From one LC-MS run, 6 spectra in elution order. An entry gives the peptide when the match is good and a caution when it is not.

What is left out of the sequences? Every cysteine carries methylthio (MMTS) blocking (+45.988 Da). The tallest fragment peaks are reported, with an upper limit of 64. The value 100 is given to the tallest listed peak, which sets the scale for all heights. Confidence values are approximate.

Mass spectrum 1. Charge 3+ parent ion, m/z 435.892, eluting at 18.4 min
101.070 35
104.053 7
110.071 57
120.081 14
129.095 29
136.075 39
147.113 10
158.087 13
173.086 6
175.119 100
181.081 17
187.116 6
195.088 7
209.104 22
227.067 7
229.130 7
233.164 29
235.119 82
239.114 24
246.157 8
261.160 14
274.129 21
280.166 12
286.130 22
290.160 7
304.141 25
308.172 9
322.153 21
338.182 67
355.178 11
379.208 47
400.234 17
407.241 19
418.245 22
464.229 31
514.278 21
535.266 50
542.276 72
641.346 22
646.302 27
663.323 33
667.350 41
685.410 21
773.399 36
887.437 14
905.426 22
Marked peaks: 175.119 -> y1 +R, 246.157 -> y2 +A, 464.229 -> y4 +SM, 535.266 -> y5 +A, 663.323 -> y6 +Q, 209.104 -> b2 +HA, 308.172 -> b3 +V, 379.208 -> b4 +A, 542.276 -> b5 +Y, 641.346 -> b6 +V, 229.130 -> y2-17, 646.302 -> y6-17, 290.160 -> b3-18, 514.278 -> a5, 101.070 -> immonium Q, 104.053 -> immonium M, 110.071 -> immonium H, 136.075 -> immonium Y
Best hit: HAVAYVQASMAR as its M+2 isotope
Estimated probability: 99%
Next best: none found
Intensity explained: 49%
Bond coverage: 9 of 11
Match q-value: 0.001
From protein: ATP synthase subunit d, mitochondrial (EOD39_7314, A0A444U796)

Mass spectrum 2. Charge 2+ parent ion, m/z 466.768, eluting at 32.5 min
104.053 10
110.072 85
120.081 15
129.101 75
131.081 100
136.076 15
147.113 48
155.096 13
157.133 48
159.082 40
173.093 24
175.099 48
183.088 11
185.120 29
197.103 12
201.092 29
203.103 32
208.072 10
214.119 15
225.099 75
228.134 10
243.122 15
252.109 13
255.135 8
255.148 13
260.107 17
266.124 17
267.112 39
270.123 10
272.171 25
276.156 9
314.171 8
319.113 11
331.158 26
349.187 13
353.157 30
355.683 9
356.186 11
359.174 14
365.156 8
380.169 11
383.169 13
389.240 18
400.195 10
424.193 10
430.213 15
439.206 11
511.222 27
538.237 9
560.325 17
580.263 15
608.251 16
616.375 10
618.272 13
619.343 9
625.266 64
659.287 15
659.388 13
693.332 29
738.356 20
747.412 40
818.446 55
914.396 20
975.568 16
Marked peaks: 147.113 -> y1 +K, 276.156 -> y2 +E, 389.240 -> y3 +L, 616.375 -> y5 +QV, 747.412 -> y6 +M, 818.446 -> y7 +A, 129.101 -> y1-18, 157.133 -> a2, 104.053 -> immonium M
Best hit: IAMQVLEK as its M+1 isotope
Estimated probability: 90%
Next best: none found
Intensity explained: 21%
Bond coverage: 6 of 7
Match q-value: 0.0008
From protein: Complex I assembly factor ACAD9, mitochondrial (EOD39_19015, A0A444UZ83)

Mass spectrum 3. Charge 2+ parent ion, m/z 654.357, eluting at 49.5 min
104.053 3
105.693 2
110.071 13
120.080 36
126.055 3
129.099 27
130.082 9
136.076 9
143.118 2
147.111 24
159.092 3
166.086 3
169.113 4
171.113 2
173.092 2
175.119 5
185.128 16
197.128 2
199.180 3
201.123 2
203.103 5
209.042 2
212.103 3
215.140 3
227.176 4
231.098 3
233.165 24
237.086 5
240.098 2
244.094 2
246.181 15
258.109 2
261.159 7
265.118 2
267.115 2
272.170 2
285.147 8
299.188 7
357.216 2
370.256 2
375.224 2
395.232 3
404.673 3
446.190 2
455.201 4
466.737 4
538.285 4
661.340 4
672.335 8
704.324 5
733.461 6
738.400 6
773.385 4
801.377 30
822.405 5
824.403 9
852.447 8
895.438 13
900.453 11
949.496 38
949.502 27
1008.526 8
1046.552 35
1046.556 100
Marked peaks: 147.111 -> y1 +K, 246.181 -> y2 +V, 375.224 -> y3 +E, 538.285 -> y4 +Y, 738.400 -> y6 +SL, 852.447 -> y7 +N, 949.496 -> y8 +P, 1046.552 -> y9 +P, 261.159 -> b2 +FL, 357.216 -> y3-18, 466.737 -> y8-17^2, 233.165 -> a2, 672.335 -> internal PPNSLY, 704.324 -> internal PNSLYE, 120.080 -> immonium F, 136.076 -> immonium Y
Best hit: FLPPNSLYEVK as its M+1 isotope
Estimated probability: 99%
Next best: none found
Intensity explained: 38%
Bond coverage: 8 of 10
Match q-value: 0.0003

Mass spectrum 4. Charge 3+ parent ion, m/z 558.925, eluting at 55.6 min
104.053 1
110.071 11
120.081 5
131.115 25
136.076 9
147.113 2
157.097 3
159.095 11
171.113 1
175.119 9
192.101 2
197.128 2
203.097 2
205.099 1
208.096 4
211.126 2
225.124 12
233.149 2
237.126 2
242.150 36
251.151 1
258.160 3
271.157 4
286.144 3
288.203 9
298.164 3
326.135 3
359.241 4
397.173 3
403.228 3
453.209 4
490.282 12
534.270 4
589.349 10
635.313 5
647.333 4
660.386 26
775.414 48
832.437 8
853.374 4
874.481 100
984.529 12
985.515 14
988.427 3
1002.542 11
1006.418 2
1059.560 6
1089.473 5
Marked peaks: 175.119 -> y1 +R, 288.203 -> y2 +I, 403.228 -> y3 +D, 534.270 -> y4 +M, 635.313 -> y5 +T, 453.209 -> b4, 853.374 -> b8, 104.053 -> immonium M, 110.071 -> immonium H
Best hit: DSLHVEGDWTMDIR as its M+1 isotope
Estimated probability: 90%
Next best: none found
Intensity explained: 11%
Bond coverage: 7 of 13
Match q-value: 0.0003

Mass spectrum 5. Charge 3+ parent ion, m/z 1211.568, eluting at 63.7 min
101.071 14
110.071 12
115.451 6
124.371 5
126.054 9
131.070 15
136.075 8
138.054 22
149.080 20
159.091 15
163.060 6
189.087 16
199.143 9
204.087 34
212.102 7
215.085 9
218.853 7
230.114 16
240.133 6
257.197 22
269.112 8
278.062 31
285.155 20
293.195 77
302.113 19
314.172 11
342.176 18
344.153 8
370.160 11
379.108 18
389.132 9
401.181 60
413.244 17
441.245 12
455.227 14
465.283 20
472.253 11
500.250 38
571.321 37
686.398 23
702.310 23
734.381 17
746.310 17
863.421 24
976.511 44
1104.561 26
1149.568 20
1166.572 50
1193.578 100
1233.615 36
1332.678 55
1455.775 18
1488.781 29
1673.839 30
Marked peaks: 472.253 -> b4, 571.321 -> b5 +V, 734.381 -> b6 +Y, 863.421 -> b7 +E, 976.511 -> b8 +L, 1104.561 -> b9 +Q, 1233.615 -> b10 +E, 344.153 -> y3-17, 455.227 -> b4-17, 101.071 -> immonium Q, 136.075 -> immonium Y
Best hit: KTQNVYELQEDGVQGICQTSYVIQEDQKAN(+0.98)R as its M+1 isotope
Estimated probability: 20%
Next best: KTQNVYELQEDGVQGICQTSYVIQ(+0.98)EDQKANR as its M+1 isotope - 10%; KTQNVYELQEDGVQ(+0.98)GICQTSYVIQEDQKANR as its M+1 isotope - 10%; KTQNVYELQEDGVQGICQTSYVIQEDQ(+0.98)KANR as its M+1 isotope - 10%

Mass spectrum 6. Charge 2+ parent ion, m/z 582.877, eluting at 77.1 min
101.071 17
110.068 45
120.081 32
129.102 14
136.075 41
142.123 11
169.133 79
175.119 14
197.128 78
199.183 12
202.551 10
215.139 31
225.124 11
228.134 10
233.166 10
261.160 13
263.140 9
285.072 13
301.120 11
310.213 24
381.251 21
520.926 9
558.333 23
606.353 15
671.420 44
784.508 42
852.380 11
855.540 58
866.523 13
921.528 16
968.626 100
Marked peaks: 175.119 -> y1 +R, 558.333 -> y5, 671.420 -> y6 +I, 784.508 -> y7 +I, 855.540 -> y8 +A, 968.626 -> y9 +L, 197.128 -> b2 +PV, 310.213 -> b3 +L, 381.251 -> b4 +A, 169.133 -> a2, 101.071 -> immonium Q
Best hit: PVLAIIAQAIR
Estimated probability: 99%
Next best: none found
Intensity explained: 60%
Bond coverage: 6 of 10
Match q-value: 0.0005
From protein: Vitellogenin (EOD39_12989, A0A662YPP2)
Termini: one end was not made by the enzyme

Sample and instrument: In terms of species, the sample is from Acipenser baerii. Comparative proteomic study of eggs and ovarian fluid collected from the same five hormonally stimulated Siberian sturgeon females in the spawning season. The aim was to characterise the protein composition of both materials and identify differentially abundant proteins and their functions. Peptides were generated by digestion with trypsin. Acquired on Orbitrap Exploris 480.